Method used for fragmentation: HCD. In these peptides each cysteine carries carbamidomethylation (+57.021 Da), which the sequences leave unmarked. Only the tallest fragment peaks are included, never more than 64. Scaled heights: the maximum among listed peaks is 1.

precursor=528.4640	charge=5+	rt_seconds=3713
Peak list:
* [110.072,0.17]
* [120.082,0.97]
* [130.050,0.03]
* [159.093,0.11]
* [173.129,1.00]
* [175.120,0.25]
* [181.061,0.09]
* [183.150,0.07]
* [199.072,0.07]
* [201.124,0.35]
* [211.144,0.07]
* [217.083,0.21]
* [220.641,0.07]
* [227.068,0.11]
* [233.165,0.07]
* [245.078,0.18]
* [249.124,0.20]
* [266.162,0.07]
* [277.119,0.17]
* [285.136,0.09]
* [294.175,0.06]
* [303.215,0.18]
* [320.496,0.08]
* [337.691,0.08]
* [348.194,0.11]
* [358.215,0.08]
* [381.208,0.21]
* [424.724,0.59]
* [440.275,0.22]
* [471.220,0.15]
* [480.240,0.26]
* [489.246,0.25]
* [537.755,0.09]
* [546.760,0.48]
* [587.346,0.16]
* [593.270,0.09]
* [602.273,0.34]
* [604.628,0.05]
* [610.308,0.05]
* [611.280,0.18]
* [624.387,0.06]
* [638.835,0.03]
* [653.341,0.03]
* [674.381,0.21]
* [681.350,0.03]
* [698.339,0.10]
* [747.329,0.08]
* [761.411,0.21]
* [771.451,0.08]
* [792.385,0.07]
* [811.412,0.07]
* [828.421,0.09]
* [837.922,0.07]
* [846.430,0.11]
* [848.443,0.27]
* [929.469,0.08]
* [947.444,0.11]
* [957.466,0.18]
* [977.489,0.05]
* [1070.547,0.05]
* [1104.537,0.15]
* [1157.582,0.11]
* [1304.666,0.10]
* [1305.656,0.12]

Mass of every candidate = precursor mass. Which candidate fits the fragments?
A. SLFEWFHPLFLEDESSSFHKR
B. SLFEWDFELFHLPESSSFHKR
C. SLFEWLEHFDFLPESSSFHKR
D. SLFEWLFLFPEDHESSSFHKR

A (SLFEWFHPLFLEDESSSFHKR). b and y ions matched in the spectrum: 23 for A, 16 for B, 16 for C and 16 for D.

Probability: 0.99
Annotated peaks:
m/z 173.129: a2
m/z 120.082: imm F
m/z 424.724: y7(2+)
m/z 546.760: y9(2+)
m/z 201.124: b2
m/z 602.273: y10-H2O(2+)
m/z 848.443: y7
m/z 480.240: y8-H2O(2+)
m/z 489.246: y8(2+)
m/z 175.120: y1
m/z 440.275: y3
m/z 217.083: internal-ES
m/z 381.208: y6(2+)
m/z 674.381: y5
m/z 761.411: y6
m/z 249.124: internal-FE-CO
m/z 245.078: internal-ED
m/z 303.215: y2
m/z 611.280: y10(2+)
m/z 277.119: internal-FE
m/z 110.072: imm H
m/z 587.346: y4
m/z 471.220: internal-WFH
m/z 159.093: imm W
m/z 227.068: internal-ED-H2O
m/z 846.430: y14(2+)
m/z 348.194: b3
m/z 947.444: b7
m/z 1157.582: b9
m/z 1304.666: b10
m/z 285.136: internal-FH
m/z 537.755: y9-H2O(2+)
m/z 337.691: y5(2+)
m/z 358.215: internal-PLF
m/z 266.162: internal-HK
m/z 199.072: internal-ES-H2O
m/z 211.144: internal-PL
m/z 183.150: internal-PL-CO
m/z 837.922: y14-NH3(2+)
m/z 220.641: y3(2+)
m/z 294.175: y4(2+)
m/z 610.308: y15(3+)
m/z 977.489: y8